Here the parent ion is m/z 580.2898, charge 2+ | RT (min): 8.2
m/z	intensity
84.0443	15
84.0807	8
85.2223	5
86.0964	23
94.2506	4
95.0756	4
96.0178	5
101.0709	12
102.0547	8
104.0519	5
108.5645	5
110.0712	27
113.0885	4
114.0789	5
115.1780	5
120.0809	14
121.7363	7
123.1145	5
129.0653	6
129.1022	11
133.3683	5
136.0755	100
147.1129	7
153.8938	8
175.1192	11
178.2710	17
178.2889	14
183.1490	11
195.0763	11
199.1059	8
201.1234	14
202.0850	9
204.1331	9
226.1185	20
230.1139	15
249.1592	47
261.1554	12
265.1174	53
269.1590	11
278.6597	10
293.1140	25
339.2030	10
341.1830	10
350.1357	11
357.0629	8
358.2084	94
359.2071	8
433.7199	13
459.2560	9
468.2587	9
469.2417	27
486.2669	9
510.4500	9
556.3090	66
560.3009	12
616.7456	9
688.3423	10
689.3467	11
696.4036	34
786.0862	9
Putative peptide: YEGNPIQPGGK, probability 0.99
Chemical formula: C51H78N14O17 | Calculated monoisotopic mass: 1158.5669 Da | Explained intensity: 52% | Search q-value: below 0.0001 | Protein: Basement membrane-specific heparan sulfate proteoglycan core protein (HSPG2, P98160) | Protein positions: 858-868 | Observed mass: 1158.565 Da
Ion assignments: 136.0755: imm Y, 358.2084: y4+, 265.1174: a2+, 696.4036: y7+, 469.2417: y5-NH3+, 293.1140: b2+, 86.0964: imm L/I, 226.1185: internal-QP, 84.0443: imm E-H2O, 261.1554: y3+, 101.0709: imm Q, 129.1022: y1-H2O+, 350.1357: b3+, 339.2030: internal-PIQ, 341.1830: y4-NH3+, 486.2669: y5+, 204.1331: y2+, 84.0807: imm K-NH3, 102.0547: imm E, 147.1129: y1+

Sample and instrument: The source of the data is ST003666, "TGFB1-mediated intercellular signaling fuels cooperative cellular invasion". Sample origin: Homo sapiens. Experimental condition: material: conditioned medium; strain: leader subpopulation. Digestion enzyme: trypsin. Acquired on Thermo Orbitrap Fusion Lumos Tribrid with HCD.